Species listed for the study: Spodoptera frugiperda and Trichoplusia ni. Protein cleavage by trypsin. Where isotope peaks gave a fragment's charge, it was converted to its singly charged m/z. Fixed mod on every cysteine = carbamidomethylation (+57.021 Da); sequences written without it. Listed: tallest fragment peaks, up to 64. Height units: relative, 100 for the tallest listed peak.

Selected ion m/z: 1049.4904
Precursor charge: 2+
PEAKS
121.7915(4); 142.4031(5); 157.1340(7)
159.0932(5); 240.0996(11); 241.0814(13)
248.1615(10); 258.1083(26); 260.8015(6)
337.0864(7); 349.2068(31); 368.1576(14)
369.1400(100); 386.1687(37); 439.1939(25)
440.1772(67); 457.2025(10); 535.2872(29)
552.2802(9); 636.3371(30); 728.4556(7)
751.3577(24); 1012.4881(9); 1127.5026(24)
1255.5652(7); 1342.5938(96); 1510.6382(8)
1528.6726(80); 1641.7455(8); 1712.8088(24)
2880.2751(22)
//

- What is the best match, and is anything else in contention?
  QEQALSVSQDNFDTWTTK
P(correct): 0.99

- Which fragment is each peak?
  [(159.0932, "imm. W"), (240.0996, "b2-H2O"), (241.0814, "b2-NH3"), (248.1615, "y2"), (258.1083, "b2"), (349.2068, "y3"), (368.1576, "b3-H2O"), (369.1400, "b3-NH3"), (386.1687, "b3"), (439.1939, "b4-H2O"), (440.1772, "b4-NH3"), (457.2025, "b4"), (535.2872, "y4"), (552.2802, "b5-H2O"), (636.3371, "y5"), (751.3577, "y6"), (1012.4881, "y8"), (1127.5026, "y9"), (1255.5652, "y10"), (1342.5938, "y11"), (1528.6726, "y13"), (1641.7455, "y14"), (1712.8088, "y15")]

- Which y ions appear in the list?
  y2, y3, y4, y5, y6, y8, y9, y10, y11, y13, y14 and y15.

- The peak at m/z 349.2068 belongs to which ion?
  The peak at m/z 349.2068 is assigned to y3, which represents the last 3 residues (TTK), charge 1+.

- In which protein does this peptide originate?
  Uncharacterized protein LOC113499916 (LOC113499916, A0A7E5W740, Trichoplusia ni), residues 377 to 394.